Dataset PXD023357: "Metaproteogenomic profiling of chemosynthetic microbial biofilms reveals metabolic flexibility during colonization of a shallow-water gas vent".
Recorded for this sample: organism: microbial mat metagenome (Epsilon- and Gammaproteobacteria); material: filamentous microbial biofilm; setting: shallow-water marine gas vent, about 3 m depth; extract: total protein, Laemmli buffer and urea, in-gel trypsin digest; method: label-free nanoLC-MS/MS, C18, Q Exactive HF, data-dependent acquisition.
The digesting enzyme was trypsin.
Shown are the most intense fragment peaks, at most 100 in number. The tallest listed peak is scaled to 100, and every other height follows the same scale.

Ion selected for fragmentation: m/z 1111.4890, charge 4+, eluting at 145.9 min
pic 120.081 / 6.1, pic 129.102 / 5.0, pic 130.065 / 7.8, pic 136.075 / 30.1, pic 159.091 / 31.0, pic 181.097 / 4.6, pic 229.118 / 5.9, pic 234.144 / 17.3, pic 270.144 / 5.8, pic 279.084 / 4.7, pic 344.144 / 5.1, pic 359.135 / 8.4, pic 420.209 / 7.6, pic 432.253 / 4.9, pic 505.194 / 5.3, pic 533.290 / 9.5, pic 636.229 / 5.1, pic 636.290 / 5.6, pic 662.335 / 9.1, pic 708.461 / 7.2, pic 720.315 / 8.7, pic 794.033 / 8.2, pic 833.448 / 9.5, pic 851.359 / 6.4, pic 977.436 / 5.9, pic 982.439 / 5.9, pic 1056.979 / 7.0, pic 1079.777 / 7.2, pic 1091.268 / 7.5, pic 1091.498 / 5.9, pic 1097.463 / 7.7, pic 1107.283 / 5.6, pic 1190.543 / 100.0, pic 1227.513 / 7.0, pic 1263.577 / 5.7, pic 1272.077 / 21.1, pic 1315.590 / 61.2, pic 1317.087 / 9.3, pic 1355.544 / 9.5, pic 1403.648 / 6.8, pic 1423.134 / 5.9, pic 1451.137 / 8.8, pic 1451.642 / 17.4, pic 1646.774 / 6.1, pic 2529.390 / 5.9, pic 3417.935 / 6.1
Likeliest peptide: LDDTAGFMM[Oxidation]VEEWGDVSYPTAFGMEDKSPEEEAVELADSK picked at isotope +1
How sure: 0.90
Mods: oxidation on M9; Calculated mass: 4440.9124 Da; Matched intensity: 79%; Order not fixed by the main ion series: L1-D2, T4-F7, M9-V10, G14-V16, P19-T20, A21-F22, M24-E25, D26-K27, S28-V34, A37-D38, S39-K40
Ion assignments: {"y22^2": 1190.543, "y24^2": 1315.590, "Imm-W": 159.091, "Imm-Y": 136.075, "y23^2": 1272.077, "y27^2 iso1": 1451.642, "y2": 234.144, "b12": 1355.544, "y5": 533.290, "y6": 662.335, "y27^2": 1451.137, "b7": 720.315, "internal WGD": 359.135, "y22^3": 794.033, "b10": 1097.463, "y4": 420.209, "y13": 1403.648, "b8": 851.359, "y15": 1646.774, "Imm-F": 120.081, "y18^2": 982.439, "y20^2": 1091.498, "b2": 229.118, "internal PTA": 270.144, "y17^3": 636.290, "internal M[Oxidation]VEE": 505.194, "b3": 344.144, "y1-H2O": 129.102, "internal MM[Oxidation]": 279.084}